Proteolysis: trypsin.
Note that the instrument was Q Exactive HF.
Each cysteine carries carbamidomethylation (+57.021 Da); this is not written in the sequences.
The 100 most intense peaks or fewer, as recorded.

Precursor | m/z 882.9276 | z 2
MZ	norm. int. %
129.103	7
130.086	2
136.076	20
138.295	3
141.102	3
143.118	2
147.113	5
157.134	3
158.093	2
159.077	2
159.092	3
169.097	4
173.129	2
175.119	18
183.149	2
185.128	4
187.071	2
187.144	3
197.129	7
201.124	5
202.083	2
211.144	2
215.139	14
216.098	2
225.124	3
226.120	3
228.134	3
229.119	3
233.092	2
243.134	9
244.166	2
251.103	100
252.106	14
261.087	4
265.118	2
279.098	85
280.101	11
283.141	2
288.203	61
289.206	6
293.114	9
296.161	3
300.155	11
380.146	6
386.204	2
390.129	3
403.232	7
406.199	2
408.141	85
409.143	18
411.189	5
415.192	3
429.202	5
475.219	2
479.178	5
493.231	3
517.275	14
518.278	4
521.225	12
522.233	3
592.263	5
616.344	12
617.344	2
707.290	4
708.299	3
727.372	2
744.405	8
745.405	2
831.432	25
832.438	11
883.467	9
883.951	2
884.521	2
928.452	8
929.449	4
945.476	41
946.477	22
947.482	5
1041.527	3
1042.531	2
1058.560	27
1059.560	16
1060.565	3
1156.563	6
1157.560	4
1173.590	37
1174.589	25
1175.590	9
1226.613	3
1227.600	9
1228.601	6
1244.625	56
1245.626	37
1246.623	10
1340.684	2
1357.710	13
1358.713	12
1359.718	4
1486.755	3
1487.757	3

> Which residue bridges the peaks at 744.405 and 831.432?
The match is serine (S): gap 87.027, residue mass 87.032.

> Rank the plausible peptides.
DYEIADLNSQVNDLR (very strong, 99%)

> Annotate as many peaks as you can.
y1 = 175.12, y2 = 288.20, y3 = 403.23, y4 = 517.28, y5 = 616.34, y6 = 744.41, y7 = 831.43, y8 = 945.48, y9 = 1058.56, y10 = 1173.59, y11 = 1244.63, y12 = 1357.71, y13 = 1486.76, b2 = 279.10, b3 = 408.14, b4 = 521.23, b5 = 592.26, b6 = 707.29, y1-17 = 158.09, y3-17 = 386.20, y6-17 = 727.37, y8-17 = 928.45, y9-17 = 1041.53, y10-17 = 1156.56, y11-18 = 1226.61, y11-17 = 1227.60, y12-17 = 1340.68, b2-18 = 261.09, b3-18 = 390.13, a2 = 251.10, a3 = 380.15, a4 = 493.23, internal IA-28 = 157.13, internal AD-28 = 159.08, internal IA = 185.13, internal AD = 187.07, internal DL-28 = 201.12, internal NS = 202.08, internal EI-28 = 215.14, internal SQ = 216.10, internal EI-18 = 225.12, internal LN = 228.13, internal DL = 229.12, internal EI = 243.13, internal YE-28 = 265.12, internal YE = 293.11, internal IAD = 300.16, internal YEI = 406.20, internal EIAD = 429.20, Imm-Y = 136.08, a2 13C = 252.11, b2 13C = 280.10, y2 13C = 289.21, b3 13C = 409.14, y4 13C = 518.28, b4 13C = 522.23, y5 13C = 617.34, b6 13C = 708.30, y6 13C = 745.41, y7 13C = 832.44, y8-17 13C = 929.45, y8 13C = 946.48, y8 13C2 = 947.48, y9-17 13C = 1042.53, y9 13C = 1059.56, y9 13C2 = 1060.57, y10-17 13C = 1157.56, y10 13C = 1174.59, y10 13C2 = 1175.59, y11-17 13C = 1228.60, y11 13C = 1245.63, y11 13C2 = 1246.62, y12 13C = 1358.71, y12 13C2 = 1359.72, y13 13C = 1487.76

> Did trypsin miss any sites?
None present.

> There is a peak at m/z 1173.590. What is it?
The identity of the m/z 1173.590 peak is y10: the last 10 residues (DLNSQVNDLR), charge 1+.

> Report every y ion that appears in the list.
y1, y2, y3, y4, y5, y6, y7, y8, y9, y10, y11, y12 and y13.